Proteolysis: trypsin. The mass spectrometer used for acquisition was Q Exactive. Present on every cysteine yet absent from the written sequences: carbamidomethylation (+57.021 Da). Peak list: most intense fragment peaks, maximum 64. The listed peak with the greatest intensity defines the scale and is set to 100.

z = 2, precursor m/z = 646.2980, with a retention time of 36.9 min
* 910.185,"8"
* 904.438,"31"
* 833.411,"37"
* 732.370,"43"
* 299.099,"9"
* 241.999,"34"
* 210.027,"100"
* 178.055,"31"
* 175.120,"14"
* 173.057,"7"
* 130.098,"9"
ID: DGGSAATGSANIDR [0.90]
Calculated monoisotopic mass: 1290.5800 Da | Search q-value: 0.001 | Neutral mass: 1290.581 Da | Order not shown by the fragments: D1-G2, G3-A5, G8-D13
Fragment ions: y1 = 175.120 | y7 = 732.370 | y8 = 833.411 | y9 = 904.438 | b2 = 173.057 | b4-H2O = 299.099